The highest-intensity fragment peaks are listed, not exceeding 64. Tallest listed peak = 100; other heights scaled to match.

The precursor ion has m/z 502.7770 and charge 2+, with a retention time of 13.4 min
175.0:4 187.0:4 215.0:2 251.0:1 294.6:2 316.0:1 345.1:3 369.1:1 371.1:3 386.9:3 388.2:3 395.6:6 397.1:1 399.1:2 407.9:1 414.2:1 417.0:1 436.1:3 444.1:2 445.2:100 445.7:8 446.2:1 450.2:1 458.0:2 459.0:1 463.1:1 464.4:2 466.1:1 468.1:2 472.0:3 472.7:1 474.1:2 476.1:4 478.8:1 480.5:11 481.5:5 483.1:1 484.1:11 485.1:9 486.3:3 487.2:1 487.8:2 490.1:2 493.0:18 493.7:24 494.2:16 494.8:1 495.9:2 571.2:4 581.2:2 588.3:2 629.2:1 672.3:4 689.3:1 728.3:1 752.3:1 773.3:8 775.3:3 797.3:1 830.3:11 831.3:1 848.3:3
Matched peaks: 175.0 (y1 +R), 388.2 (y3 +GR), 588.3 (y5 +SI), 294.6 (y5 2+), 345.1 (y6 2+ +T), 395.6 (y7 2+ +T), 445.2 (y8 2+ +V), 215.0 (b2 +DV), 830.3 (b8), 371.1 (y3-NH3), 484.1 (y4-NH3), 571.2 (y5-NH3), 672.3 (y6-NH3), 773.3 (y7-NH3), 399.1 (b4-H2O), 187.0 (a2), 493.7 (parent-H2O 2+), 831.3 (b8 13C)
Candidate: DVTTSIGRR
How sure: 0.99
Calculated monoisotopic mass: 1003.5411 Da; Source protein: Apolipoprotein B-100 (APOB, P04114); Location: 3691-3699; Protein's organism: Homo sapiens; Precursor neutral mass: 1003.539 Da; Peptide ends: one end was not made by the enzyme

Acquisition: Material from Homo sapiens was analysed. Proteolysis was carried out with trypsin. The instrument was LTQ Orbitrap Velos. The fragment scans are low resolution (about ±0.5 m/z).